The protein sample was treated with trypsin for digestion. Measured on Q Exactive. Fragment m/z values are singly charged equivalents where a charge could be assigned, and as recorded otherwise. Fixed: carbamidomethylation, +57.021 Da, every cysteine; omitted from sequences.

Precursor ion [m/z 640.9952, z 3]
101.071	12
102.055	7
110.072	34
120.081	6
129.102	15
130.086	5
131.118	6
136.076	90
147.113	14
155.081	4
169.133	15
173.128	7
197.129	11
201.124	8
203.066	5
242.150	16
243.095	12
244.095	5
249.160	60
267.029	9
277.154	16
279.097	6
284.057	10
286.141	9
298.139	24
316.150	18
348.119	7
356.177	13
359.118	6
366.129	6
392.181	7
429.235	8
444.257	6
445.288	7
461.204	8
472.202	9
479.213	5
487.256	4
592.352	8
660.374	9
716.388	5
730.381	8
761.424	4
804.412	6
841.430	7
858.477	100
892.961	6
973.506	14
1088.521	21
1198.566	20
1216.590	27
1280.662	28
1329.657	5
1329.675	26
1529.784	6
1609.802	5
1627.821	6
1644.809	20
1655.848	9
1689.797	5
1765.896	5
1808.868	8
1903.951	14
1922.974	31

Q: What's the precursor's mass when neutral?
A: Using (m/z − 1.00728) × 3, the mass is 1919.964 Da.

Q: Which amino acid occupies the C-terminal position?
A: Lysine, i.e. K.

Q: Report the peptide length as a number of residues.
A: Its length is 17 residues.

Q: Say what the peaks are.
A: 858.477 -> y8, 136.076 -> imm. Y, 249.160 -> a2, 1216.590 -> y11, 1329.675 -> y12, 298.139 -> internal DSI-H2O, 1088.521 -> y10, 1644.809 -> y15, 316.150 -> internal DSI, 242.150 -> internal LQ, 277.154 -> b2, 129.102 -> y1-H2O, 973.506 -> y9, 147.113 -> y1, 101.071 -> imm. Q, 472.202 -> internal LQDD, 660.374 -> y6, 201.124 -> internal SI, 429.235 -> internal DSIL, 461.204 -> b4-H2O, 392.181 -> b3, 173.128 -> internal SI-CO, 445.288 -> y4, 348.119 -> internal YDS-H2O, 279.097 -> internal YD, 1529.784 -> y14, 366.129 -> internal YDS, 359.118 -> internal QDD, 203.066 -> internal DS, 130.086 -> y1-NH3, 479.213 -> b4, 487.256 -> y9²⁺, 761.424 -> y7

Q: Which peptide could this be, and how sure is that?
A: LYDSILQDDPTNTAARK
ID confidence: 0.99

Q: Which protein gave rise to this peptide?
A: ER membrane protein complex subunit 2 (emc2, Q6TGY8), residues 109 to 125.

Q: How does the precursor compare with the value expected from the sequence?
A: Calculation gives m/z 640.9936, hence an error of +2.5 ppm.

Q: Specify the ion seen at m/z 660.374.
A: You are looking at y6 at m/z 660.374, which corresponds to the last 6 residues (NTAARK), charge 1+.

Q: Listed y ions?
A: y1, y4, y6, y7, y8, y9, y10, y11, y12, y14 and y15.